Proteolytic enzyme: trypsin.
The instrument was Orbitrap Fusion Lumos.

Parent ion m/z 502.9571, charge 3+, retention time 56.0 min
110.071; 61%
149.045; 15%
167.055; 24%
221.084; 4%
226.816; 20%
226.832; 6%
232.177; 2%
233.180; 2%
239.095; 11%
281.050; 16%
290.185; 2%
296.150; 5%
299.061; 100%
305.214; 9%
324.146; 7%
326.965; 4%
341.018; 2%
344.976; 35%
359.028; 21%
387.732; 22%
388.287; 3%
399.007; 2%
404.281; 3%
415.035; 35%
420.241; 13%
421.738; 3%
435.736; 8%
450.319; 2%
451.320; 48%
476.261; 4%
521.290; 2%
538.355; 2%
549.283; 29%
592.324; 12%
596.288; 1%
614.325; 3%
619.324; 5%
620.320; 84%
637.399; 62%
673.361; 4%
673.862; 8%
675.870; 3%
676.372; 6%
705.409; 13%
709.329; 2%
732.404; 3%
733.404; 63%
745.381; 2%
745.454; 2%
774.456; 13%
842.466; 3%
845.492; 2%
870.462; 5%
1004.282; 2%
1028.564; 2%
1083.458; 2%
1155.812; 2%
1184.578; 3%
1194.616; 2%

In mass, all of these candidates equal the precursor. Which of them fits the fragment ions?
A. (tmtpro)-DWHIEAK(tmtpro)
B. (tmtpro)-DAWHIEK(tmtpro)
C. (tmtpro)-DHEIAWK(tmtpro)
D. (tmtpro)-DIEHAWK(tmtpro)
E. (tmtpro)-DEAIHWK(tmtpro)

Candidate E: (tmtpro)-DEAIHWK(tmtpro). Ion matches (b and y): 2 for A, 2 for B, 5 for C, 6 for D and 10 for E.

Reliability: 0.99
Peak identities:
imm. H	110.071
int HW-CO	296.150
cleaved tag	305.214
int HW	324.146
y3++	387.732
b1	420.241
b5++	435.736
y1	451.320
a2	521.290
b2	549.283
a3	592.324
b3	620.320
y2	637.399
a4	705.409
b4	733.404
y3	774.456
a5	842.466
b5	870.462